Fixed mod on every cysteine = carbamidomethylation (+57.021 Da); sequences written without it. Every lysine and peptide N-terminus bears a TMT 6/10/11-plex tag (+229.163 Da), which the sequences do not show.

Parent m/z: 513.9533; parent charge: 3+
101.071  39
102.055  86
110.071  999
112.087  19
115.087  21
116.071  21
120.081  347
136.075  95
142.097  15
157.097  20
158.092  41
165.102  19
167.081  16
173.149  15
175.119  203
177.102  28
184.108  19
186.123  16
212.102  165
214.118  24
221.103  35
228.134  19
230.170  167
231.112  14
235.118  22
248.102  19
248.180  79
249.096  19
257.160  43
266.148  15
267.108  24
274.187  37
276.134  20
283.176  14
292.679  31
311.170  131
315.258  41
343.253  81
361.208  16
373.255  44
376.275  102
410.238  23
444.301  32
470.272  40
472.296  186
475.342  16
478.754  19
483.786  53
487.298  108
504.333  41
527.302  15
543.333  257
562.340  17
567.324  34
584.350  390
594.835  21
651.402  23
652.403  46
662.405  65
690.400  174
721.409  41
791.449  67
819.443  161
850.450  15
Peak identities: y1 175.119, y2 274.187, y3 373.255, y4 487.298, y5 584.350, y5++ 292.679, y6 721.409, y6++ 361.208, y7 850.450, b1 343.253, b2 472.296, b3 543.333, b4 690.400, b5 819.443, b6++ 478.754, y1-NH3 158.092, y2-NH3 257.160, y4-NH3 470.272, y5-NH3 567.324, a1 315.258, a2 444.301, a4 662.405, a5 791.449, int(PN-CO) 184.108, int(NV-CO) 186.123, int(PN) 212.102, int(NV) 214.118, int(HP) 235.118, int(EH-H2O) 249.096, int(EH) 267.108, int(PNV) 311.170, int(PNVV) 410.238, imm E 102.055, imm H 110.071, imm R-NH3 112.087, imm F 120.081, intact tag 230.170
Assignment: LEAFEHPNVVR
Confidence: 0.99
Modifications: only the fixed ones | Formula: C67[13C]4H111N18[15N]O19 | Theoretical neutral mass: 1538.8408 Da | Mass error: -1.8 ppm | Backbone bonds with an ion: 10 of 10 | Source protein: Cyclin-dependent kinase 4 (Cdk4, P30285) | Position in protein: 63-73 | Species: Mus musculus | Observed mass: 1538.838 Da | Residues whose order the peaks leave open: none

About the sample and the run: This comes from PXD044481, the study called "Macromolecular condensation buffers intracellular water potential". Sampled organism(s): Mus musculus. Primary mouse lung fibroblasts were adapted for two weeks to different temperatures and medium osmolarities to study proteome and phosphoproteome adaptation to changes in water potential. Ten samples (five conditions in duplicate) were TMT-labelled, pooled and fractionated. The sample: material: primary lung fibroblasts; tmt channels: control, hypoosmotic, hyperosmotic, low temperature, high temperature (duplicates) mixed in one run. Cleaved with trypsin. Instrument and fragmentation method: Q Exactive, HCD.